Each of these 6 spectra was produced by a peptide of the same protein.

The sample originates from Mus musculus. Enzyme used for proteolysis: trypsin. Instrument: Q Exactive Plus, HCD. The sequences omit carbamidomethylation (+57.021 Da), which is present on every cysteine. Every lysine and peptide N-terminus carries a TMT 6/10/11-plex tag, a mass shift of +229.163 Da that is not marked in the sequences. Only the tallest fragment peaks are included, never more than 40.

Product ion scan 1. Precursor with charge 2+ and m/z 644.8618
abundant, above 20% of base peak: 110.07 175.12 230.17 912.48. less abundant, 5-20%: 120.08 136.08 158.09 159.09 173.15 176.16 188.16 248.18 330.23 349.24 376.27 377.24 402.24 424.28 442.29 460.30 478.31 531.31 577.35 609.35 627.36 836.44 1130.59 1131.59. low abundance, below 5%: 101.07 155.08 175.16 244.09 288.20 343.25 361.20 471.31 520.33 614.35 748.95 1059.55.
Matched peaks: y1 175.12, y2 288.20, y3 402.24, y8 912.48, b1 377.24, b3 531.31, y1-NH3 158.09, a1 349.24, imm. F 120.08, tag ion 230.17
First choice: FPGINENLR
Chance of being right: 98%
Other contenders: -

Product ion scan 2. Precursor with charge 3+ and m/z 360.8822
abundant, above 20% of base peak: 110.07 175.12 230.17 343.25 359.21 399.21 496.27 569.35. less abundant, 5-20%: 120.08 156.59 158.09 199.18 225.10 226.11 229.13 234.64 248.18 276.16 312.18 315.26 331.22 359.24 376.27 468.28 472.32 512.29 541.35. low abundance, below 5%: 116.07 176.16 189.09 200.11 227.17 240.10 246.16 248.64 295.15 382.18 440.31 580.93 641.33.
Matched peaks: y1 175.12, y2 312.18, y2 2+ 156.59, y3 399.21, y3 2+ 200.11, y4 512.29, y5 641.33, b1 343.25, b2 440.31, b3 569.35, y1-NH3 158.09, y2-NH3 295.15, y3-NH3 382.18, a1 315.26, a3 541.35, SH internal 225.10, imm. H 110.07, tag ion 230.17
First choice: LPEISHR
Chance of being right: 99%
Other contenders: -

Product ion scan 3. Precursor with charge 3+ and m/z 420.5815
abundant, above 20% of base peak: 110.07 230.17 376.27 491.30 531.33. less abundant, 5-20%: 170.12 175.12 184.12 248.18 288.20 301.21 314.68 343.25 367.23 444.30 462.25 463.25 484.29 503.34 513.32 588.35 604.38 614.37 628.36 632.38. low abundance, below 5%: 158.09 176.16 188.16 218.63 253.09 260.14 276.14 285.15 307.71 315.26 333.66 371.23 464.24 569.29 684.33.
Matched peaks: y1 376.27, y2 491.30, y3 628.36, y3 2+ 314.68, b1 343.25, b2 444.30, b3 531.33, b4 632.38, b3-H2O 513.32, b4-H2O 614.37, a1 315.26, a3 503.34, a4 604.38, HD internal 253.09, imm. H 110.07, tag ion 230.17
First choice: LTSTHDK
Chance of being right: 99%
Other contenders: -

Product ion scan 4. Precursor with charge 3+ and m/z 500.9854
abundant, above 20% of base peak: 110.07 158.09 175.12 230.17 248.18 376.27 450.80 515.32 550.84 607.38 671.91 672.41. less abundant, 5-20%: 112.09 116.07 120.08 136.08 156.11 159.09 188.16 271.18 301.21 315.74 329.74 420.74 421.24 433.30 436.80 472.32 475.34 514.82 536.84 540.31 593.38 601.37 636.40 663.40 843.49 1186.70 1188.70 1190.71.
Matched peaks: y1 175.12, y4 472.32, y5 601.37, y7 843.49, b1 301.21, b2 2+ 329.74, b4 2+ 450.80, b5 2+ 515.32, b6 2+ 550.84, b7 2+ 607.38, y1-NH3 158.09, y2-NH3 271.18, imm. R-NH3 112.09, tag ion 230.17
First choice: AKLEEALLR
Chance of being right: 99%
Other contenders: -

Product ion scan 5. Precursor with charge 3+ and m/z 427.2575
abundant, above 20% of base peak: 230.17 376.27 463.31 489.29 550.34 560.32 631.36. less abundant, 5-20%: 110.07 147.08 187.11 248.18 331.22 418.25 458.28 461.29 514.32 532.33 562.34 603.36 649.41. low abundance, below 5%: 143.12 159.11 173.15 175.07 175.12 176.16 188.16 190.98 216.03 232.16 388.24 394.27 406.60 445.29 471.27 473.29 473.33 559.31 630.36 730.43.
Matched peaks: y1 376.27, y2 463.31, y2 2+ 232.16, y3 550.34, y4 649.41, b1 331.22, b2 418.25, b3 489.29, b4 560.32, b5 631.36, b6 730.43, y2-H2O 445.29, y3-H2O 532.33, b3-H2O 471.27, a3 461.29, a5 603.36, SS-CO internal 147.08, VS-CO internal 159.11, SS internal 175.07, VS internal 187.11, tag ion 230.17
First choice: TSAAAVSSK
Chance of being right: 99%
Other contenders: -

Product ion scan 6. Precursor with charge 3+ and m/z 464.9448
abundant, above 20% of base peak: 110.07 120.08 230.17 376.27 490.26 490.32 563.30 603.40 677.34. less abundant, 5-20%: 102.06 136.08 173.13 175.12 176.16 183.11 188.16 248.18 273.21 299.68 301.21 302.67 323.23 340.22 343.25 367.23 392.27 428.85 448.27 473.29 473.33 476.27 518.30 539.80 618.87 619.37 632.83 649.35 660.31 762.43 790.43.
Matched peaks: y1 376.27, y2 490.32, y3 603.40, b1 301.21, b2 448.27, b3 563.30, b4 677.34, b5 790.43, b4-NH3 660.31, a1 273.21, a4 649.35, a5 762.43, imm. F 120.08, tag ion 230.17
First choice: AFDNIINK
Chance of being right: 99%
Other contenders: -

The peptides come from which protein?
Dedicator of cytokinesis protein 8 (Dock8, Q8C147).